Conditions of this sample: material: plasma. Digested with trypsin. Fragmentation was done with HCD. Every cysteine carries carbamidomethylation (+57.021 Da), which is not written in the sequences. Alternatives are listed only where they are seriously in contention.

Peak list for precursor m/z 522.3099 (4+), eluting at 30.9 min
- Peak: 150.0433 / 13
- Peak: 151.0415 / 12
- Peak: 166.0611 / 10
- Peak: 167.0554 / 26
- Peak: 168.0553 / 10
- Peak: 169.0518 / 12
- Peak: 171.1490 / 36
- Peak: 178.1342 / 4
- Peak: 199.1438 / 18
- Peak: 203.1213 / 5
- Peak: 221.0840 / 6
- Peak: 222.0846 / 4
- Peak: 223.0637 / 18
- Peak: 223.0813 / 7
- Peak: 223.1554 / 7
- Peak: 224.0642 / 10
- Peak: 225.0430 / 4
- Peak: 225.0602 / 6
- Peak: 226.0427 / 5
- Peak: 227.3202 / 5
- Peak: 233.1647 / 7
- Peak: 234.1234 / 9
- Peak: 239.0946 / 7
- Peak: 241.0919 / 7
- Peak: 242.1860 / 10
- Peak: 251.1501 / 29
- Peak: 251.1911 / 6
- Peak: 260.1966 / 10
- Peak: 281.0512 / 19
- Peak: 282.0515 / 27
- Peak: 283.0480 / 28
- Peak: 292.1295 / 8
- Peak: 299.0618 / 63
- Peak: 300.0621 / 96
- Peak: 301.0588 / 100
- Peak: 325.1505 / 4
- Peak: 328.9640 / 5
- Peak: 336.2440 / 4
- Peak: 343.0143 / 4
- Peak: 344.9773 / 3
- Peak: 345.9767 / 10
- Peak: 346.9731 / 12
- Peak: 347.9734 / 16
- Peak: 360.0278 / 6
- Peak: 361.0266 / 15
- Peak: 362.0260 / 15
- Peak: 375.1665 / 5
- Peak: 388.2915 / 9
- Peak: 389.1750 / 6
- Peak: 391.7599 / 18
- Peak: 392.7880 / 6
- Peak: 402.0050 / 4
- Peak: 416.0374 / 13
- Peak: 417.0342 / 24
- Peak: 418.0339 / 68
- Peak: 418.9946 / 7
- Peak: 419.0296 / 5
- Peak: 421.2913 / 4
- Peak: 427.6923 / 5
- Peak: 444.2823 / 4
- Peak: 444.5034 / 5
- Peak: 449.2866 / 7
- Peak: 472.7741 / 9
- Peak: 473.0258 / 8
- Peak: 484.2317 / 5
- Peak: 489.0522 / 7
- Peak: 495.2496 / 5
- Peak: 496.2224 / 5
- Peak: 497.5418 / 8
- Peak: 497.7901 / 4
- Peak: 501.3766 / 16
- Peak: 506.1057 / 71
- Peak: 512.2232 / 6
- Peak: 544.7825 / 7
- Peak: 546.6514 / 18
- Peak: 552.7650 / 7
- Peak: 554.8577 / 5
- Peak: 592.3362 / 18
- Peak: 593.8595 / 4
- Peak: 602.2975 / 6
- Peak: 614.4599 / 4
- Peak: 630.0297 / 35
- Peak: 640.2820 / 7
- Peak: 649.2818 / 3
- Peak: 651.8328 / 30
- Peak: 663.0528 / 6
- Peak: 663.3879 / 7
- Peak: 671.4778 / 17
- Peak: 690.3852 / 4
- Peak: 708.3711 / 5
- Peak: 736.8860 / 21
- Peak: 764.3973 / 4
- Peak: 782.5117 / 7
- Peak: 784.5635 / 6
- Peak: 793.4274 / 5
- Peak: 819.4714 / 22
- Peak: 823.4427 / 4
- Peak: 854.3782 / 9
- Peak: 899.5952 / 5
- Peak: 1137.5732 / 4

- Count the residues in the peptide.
  Its length is 18 residues.

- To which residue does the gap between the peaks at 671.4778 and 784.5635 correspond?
  Taking the difference yields 113.0857, in agreement with leucine or isoleucine (L/I), residue mass 113.0841.

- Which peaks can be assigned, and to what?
  y2: 260.1966
y3: 388.2915
y4: 501.3766
y4++: 251.1911
y5: 614.4599
y6: 671.4778
y6++: 336.2440
y7: 784.5635
y7++: 392.7880
y8: 899.5952
y14++: 819.4714
y14+++: 546.6514
y15+++: 592.3362
y15++++: 444.5034
y16+++: 630.0297
y16++++: 472.7741
y17+++: 663.0528
y17++++: 497.5418
b2: 199.1438
b4: 449.2866
b7: 823.4427
b9++: 544.7825
b11++: 651.8328
b12++: 708.3711
b13++: 736.8860
b14++: 793.4274
y2-H2O: 242.1860
y10-H2O++: 554.8577
a2: 171.1490
a4: 421.2913
internal-PNY: 375.1665
internal-HPNY: 512.2232
internal-PNYHQ: 640.2820
y16++++ isotope: 473.0258
y17++++ isotope: 497.7901
y17+++ isotope: 663.3879

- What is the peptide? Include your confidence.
  VVLHPNYHQVDIGLIKLK
Probability: 99%
Also possible: none close